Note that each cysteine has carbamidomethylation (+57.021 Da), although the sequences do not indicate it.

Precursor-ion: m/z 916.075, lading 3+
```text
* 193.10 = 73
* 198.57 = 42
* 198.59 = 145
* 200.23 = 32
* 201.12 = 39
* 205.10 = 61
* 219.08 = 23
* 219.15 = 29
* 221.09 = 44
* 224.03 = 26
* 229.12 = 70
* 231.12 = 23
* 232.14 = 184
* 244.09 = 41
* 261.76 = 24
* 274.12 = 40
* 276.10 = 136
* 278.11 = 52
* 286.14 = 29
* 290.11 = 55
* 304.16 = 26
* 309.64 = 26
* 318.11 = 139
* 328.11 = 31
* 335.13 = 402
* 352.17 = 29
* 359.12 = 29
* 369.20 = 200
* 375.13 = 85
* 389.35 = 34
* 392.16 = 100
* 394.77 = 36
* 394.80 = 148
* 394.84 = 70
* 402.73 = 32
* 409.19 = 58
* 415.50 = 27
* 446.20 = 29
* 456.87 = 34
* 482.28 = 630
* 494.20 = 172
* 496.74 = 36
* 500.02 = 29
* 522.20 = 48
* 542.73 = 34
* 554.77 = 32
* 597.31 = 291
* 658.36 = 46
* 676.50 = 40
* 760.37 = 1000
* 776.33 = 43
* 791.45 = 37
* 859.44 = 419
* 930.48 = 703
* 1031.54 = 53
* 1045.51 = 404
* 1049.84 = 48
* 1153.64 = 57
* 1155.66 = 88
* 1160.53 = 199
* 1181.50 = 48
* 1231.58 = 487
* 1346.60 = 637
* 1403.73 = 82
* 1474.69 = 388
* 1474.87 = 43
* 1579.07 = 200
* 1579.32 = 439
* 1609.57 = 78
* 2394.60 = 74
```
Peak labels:
ion	m/z
y2	232.14
y3	369.20
y4	482.28
y5	597.31
y6	760.37
y7	859.44
y8	930.48
y9	1045.51
y10	1160.53
y11	1231.58
y12	1346.60
y13	1474.69
b3	335.13
b4	392.16
y3-NH3	352.17
b3-NH3	318.11
b4-NH3	375.13
b5-NH3	522.20
internal GY-CO	193.10
internal VE-CO	201.12
internal GF	205.10
internal GY	221.09
internal VE	229.12
internal NE	244.09
internal GYG	278.11
internal DAV	286.14
internal GFV	304.16
internal DNE	359.12
Match: NGYGFVEFDNEKDADDAVYDLHGR
Confidence in the match: near certain, 99%
Chemical formula: C120H168N32O43 | Explained intensity: 71% | Bonds covered: 14 of 23 | From protein: Putative arginine/serine-rich splicing factor (A0A3Q0KEI3) | Precursor neutral mass: 2745.203 Da | Order taken from the database: N1-Y3, F5-E11, G23-R24

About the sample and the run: Source species: Schistosoma mansoni. Experimental condition: material: esophageal fragment; time: adult, 45 days after mouse infection. Digestion was done with trypsin.